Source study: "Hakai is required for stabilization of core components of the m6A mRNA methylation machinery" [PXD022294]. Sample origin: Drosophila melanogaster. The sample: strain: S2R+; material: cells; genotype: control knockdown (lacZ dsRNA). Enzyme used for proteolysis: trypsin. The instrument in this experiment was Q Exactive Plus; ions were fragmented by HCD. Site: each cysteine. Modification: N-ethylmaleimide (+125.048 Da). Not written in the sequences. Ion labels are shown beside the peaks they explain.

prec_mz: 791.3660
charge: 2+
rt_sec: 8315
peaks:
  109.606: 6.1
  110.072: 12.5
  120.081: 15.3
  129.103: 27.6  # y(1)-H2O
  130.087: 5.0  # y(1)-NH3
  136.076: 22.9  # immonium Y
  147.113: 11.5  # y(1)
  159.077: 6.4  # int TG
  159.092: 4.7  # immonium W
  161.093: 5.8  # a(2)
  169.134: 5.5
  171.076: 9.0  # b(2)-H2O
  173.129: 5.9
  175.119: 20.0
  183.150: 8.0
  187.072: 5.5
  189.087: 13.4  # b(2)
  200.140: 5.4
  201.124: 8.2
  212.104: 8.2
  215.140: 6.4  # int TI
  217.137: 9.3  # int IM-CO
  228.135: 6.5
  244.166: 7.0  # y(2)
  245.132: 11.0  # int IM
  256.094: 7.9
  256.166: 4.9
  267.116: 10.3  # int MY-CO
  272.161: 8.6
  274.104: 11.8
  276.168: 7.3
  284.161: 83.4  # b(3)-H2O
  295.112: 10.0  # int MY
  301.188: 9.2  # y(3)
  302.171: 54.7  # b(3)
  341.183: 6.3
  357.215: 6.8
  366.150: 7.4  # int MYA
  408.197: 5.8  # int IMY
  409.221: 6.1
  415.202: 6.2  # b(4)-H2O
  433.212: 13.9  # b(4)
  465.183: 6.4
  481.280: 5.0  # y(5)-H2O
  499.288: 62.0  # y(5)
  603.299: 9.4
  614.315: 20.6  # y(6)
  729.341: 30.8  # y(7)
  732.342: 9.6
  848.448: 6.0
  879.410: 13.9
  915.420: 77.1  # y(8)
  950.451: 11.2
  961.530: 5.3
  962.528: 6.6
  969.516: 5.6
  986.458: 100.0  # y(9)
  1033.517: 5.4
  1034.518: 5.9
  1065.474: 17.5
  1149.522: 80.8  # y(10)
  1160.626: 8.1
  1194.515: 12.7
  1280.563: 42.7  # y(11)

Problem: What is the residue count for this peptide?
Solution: 14 residues in total.

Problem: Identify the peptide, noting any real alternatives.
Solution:
- STIMYAWDDPTGPK (0.99)